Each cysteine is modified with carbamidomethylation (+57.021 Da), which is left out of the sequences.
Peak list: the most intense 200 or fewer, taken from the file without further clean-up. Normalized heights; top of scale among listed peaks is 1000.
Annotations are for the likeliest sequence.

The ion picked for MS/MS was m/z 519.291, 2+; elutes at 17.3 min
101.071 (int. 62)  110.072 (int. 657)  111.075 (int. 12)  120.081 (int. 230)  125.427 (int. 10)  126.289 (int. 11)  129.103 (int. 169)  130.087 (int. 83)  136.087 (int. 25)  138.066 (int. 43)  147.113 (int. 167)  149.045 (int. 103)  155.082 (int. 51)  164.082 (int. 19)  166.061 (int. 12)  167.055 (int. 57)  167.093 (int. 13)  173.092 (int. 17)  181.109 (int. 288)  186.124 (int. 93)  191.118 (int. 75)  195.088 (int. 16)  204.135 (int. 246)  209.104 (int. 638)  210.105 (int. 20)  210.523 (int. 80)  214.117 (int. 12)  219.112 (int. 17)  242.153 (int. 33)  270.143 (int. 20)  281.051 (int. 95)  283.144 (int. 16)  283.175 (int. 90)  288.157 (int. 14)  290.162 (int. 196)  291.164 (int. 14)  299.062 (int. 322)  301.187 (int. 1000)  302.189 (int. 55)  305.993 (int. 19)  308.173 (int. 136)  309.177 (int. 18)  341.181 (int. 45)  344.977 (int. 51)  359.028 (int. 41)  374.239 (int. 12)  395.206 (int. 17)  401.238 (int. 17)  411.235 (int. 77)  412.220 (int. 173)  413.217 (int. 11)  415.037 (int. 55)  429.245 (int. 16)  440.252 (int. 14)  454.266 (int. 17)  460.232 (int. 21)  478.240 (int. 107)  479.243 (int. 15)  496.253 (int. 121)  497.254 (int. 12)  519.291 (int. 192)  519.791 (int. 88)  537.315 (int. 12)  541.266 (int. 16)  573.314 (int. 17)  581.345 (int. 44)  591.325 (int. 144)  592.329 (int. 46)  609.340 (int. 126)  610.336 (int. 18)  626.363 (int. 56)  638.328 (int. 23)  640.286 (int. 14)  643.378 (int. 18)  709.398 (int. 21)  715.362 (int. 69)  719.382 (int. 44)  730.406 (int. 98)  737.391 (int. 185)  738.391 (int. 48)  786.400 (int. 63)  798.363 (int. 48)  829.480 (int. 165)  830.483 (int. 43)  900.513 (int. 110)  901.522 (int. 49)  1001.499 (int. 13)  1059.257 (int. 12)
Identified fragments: 101.071 Q immonium, 110.072 H immonium, 111.075 H immonium M+1, 129.103 y(1)-H2O, 130.087 y(1)-NH3, 147.113 y(1), 155.082 int(PG), 181.109 a(2), 186.124 y(2)-H2O, 204.135 y(2), 209.104 b(2), 210.105 b(2) M+1, 283.175 y(3)-H2O, 288.157 int(VST), 290.162 b(3)-H2O, 291.164 b(3)-H2O M+1, 301.187 y(3), 302.189 y(3) M+1, 308.173 b(3), 309.177 b(3) M+1, 395.206 b(4), 401.238 int(VSTI), 411.235 y(4)-H2O, 412.220 y(4)-NH3, 429.245 y(4), 440.252 int(TIQP), 478.240 b(5)-H2O, 479.243 b(5)-H2O M+1, 496.253 b(5), 497.254 b(5) M+1, 519.291 precursor^2, 519.791 precursor^2 M+1, 581.345 a(6), 591.325 b(6)-H2O, 592.329 b(6)-H2O M+1, 609.340 b(6), 643.378 y(6), 709.398 a(7), 719.382 b(7)-H2O, 730.406 y(7), 737.391 b(7), 738.391 b(7) M+1, 829.480 y(8), 830.483 y(8) M+1, 900.513 y(9), 901.522 y(9) M+1
Peptide: HAVSTIQPGK
Assignment confidence: 99%
Molecular formula: C45H76N14O14
Calculated mass: 1036.5665 Da
Matched intensity: 76%
Bond coverage: 9 of 9
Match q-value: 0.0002
From protein: RNA-binding protein Hfq (hfq, Q187T2)
Residues: 60-69
Species: Clostridioides difficile
Precursor neutral mass: 1036.567 Da
Stretches of unproven order: none

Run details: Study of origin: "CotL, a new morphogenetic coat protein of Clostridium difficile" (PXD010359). The sample derives from Clostridioides difficile 630. Protease for the digest: trypsin. Acquired on Q Exactive HF with HCD.